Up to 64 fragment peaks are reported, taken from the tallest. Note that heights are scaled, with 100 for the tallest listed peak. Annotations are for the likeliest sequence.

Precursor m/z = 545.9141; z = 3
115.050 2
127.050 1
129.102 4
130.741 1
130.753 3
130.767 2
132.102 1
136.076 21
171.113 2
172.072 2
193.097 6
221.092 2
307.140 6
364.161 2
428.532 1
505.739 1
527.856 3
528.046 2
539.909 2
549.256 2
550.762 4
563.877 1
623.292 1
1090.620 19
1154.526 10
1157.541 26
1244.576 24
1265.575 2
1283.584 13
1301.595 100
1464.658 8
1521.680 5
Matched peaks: 550.762 -> y11^2+; 1157.541 -> y12; 1244.576 -> y13; 1301.595 -> y14; 1464.658 -> y15; 1521.680 -> y16; 115.050 -> b2; 172.072 -> b3; 1283.584 -> y14-18; 539.909 -> prec-18^3+; 193.097 -> internal-GY-28; 221.092 -> internal-GY; 136.076 -> immonium Y
ID: GGGYGSGGGSGGYGSRRF
Probability: 0.90
Mods: none
Formula: C68H98N24O24
Monoisotopic mass: 1634.7186 Da
Bonds covered: 6 of 17
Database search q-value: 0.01
Neutral mass: 1634.720 Da
Order not shown by the fragments: G8-F18

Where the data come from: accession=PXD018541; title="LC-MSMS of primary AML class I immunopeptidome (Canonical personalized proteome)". Sample organism: Homo sapiens. About 98 million thawed leukemic blasts were snap-frozen. MHC class I peptides were immunopurified and analysed by label-free LC-MS/MS on a Q Exactive HF, mostly in two technical replicates per sample. Which protease was used? None; the peptides were measured undigested. The data come from Q Exactive HF.